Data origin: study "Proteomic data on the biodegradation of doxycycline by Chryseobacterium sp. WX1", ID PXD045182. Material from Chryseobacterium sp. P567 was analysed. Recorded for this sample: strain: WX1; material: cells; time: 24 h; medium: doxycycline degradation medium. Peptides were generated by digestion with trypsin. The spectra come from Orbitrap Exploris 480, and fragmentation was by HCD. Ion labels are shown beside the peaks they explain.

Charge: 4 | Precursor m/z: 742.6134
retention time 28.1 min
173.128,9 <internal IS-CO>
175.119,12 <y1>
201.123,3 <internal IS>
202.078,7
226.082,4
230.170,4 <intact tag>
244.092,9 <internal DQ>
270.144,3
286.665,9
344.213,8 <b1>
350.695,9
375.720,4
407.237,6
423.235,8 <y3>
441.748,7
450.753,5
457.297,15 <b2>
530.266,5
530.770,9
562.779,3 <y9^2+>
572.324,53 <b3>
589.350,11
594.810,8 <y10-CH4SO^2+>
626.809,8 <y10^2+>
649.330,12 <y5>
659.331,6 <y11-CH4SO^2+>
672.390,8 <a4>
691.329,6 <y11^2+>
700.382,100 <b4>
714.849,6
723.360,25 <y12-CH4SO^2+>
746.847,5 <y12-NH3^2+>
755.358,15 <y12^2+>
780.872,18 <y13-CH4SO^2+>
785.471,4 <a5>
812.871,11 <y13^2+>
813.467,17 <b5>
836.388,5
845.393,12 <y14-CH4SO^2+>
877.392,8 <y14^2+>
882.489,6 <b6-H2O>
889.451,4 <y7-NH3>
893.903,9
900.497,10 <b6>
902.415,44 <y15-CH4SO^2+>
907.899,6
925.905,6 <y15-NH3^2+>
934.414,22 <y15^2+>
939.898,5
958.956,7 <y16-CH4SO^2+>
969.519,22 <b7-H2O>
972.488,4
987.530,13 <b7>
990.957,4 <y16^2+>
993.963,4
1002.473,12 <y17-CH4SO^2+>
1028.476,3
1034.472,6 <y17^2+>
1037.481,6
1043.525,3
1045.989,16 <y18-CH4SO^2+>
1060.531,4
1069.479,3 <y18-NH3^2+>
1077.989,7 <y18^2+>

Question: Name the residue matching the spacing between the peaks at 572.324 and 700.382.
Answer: The spacing comes out at 128.058. That corresponds to glutamine (Q), residue mass 128.059.

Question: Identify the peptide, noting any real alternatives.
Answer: [TMT6plex]-NLDQISSINEDQEQAM[Oxidation]TRPETFR
Posterior probability: 0.99